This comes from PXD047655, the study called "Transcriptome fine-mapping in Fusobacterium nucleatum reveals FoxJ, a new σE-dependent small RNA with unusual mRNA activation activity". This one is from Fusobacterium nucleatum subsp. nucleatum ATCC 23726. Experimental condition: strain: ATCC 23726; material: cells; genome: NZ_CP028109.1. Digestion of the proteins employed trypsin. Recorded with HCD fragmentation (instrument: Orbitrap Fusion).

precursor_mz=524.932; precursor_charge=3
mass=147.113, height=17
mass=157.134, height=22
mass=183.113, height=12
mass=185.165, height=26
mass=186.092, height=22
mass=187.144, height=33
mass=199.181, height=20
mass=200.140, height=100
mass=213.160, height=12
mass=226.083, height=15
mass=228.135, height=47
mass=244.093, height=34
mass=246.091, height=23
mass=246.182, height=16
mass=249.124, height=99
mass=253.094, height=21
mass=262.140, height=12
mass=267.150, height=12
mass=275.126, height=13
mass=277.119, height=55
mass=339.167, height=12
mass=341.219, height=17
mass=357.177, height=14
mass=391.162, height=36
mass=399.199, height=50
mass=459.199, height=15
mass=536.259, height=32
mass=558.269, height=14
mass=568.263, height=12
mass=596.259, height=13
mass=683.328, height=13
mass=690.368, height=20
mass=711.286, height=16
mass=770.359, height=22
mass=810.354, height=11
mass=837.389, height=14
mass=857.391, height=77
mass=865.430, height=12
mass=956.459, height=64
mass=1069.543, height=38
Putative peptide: FENIIVSSFHHDK
Confidence: 99%
Elemental formula: C72H105N19O21 | Share of listed intensity explained: 76% | Backbone bonds with an ion: 11 of 12 | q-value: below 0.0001 | From protein: Glycerophosphodiester phosphodiesterase family protein (glpQ2, D5RDJ7) | Protein positions: 136-148
What each peak is: y1 (147.113); int(IV-CO) (185.165); int(NI-CO) (200.140); int(IV) (213.160); int(EN-H2O) (226.083); int(NI) (228.135); int(EN) (244.093); a2 (249.124); int(HD) (253.094); y2 (262.140); int(HH) (275.126); b2 (277.119); int(ENI-H2O) (339.167); int(NII) (341.219); int(ENI) (357.177); b3 (391.162); y3 (399.199); int(SSFH) (459.199); y4 (536.259); y5 (683.328); y6 (770.359); y7 (857.391); y8 (956.459); y9 (1069.543)